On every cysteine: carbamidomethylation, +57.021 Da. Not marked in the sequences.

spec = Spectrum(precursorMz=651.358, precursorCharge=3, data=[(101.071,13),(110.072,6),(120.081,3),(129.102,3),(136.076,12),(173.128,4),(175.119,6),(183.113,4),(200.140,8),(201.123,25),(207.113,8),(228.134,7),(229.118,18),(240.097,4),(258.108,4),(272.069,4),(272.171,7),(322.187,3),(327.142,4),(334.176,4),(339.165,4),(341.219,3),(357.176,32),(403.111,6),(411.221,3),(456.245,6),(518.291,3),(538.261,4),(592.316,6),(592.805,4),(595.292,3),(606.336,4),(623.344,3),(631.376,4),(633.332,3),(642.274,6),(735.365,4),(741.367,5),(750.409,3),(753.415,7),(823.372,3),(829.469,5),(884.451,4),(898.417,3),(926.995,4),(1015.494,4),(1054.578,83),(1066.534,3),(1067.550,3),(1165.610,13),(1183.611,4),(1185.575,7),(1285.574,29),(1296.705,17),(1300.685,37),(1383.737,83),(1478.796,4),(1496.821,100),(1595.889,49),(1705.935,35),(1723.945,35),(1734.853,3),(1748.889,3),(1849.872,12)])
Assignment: VEQVLSLEPQHELKFR, 0.99
Modified residues: none
Elemental formula: C88H142N24O26
Monoisotopic mass: 1951.0527 Da
Bond coverage: 11 of 15
Measured neutral mass: 1951.052 Da
Order not fixed by the main ion series: P9-Q10, H11-K14
Fragment ions: 1496.82 is y12; 1383.74 is y11; 1054.58 is y8; 1595.89 is y13; 1705.94 is y14-H2O; 1723.95 is y14; 357.18 is b3; 201.12 is a2; 229.12 is b2; 1296.71 is y10; 1165.61 is y9-H2O; 101.07 is immonium Q; 200.14 is internal-QV-CO; 228.13 is internal-QV; 456.25 is b4; 175.12 is y1; 110.07 is immonium H; 592.32 is y9 2+; 829.47 is y6; 927.00 is y15 2+; 258.11 is internal-EQ; 339.17 is b3-H2O; 240.10 is internal-EQ-H2O; 1183.61 is y9; 322.19 is y2; 120.08 is immonium F; 341.22 is internal-QVL

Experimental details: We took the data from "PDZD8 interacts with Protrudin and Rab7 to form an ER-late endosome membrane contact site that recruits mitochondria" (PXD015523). In terms of species, the sample is from Homo sapiens. Conditions of this sample: strain: HCT116; material: cells; treatment: DSP crosslinking; extract: immunoprecipitation, on-bead tryptic digest. Proteins were subjected to digestion with trypsin. Spectrometer: Q Exactive Plus. Where isotope peaks gave a fragment's charge, it was converted to its singly charged m/z.